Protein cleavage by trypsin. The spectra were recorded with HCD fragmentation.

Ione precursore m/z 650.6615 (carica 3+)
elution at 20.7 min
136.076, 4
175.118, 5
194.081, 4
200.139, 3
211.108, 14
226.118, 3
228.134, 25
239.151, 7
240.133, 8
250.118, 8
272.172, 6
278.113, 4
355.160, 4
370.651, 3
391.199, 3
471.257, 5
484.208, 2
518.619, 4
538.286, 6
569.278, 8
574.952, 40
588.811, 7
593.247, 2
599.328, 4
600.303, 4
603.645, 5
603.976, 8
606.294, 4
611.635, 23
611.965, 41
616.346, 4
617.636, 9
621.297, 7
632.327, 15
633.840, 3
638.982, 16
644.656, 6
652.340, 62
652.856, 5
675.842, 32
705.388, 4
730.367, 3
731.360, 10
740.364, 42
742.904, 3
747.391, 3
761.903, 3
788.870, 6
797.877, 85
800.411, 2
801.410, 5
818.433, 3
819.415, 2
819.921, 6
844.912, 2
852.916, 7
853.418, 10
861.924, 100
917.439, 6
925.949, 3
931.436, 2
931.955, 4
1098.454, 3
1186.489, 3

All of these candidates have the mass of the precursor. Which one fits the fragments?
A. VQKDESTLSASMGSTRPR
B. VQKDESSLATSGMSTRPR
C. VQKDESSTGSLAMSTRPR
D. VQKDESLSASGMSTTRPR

Answer: C
How many b and y ions does each candidate match? 12 for A, 14 for B, 16 for C and 12 for D.

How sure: very high, 99%
Fragment annotation:
mz,ion
175.118,y1
200.139,a2
211.108,b2-NH3
228.134,b2
272.172,y2
471.257,b4
538.286,y10 2+
574.952,y16 3+
588.811,y11 2+
599.328,y5-NH3
600.303,b5
616.346,y5
617.636,y17 3+
632.327,y12 2+
644.656,prec-H2O 3+
675.842,y13 2+
730.367,y6-NH3
731.360,y14-H2O 2+
740.364,y14 2+
747.391,y6
788.870,y15-H2O 2+
797.877,y15 2+
800.411,y7-H2O
818.433,y7
852.916,y16-H2O 2+
853.418,y16-NH3 2+
861.924,y16 2+
917.439,y17-NH3 2+
925.949,y17 2+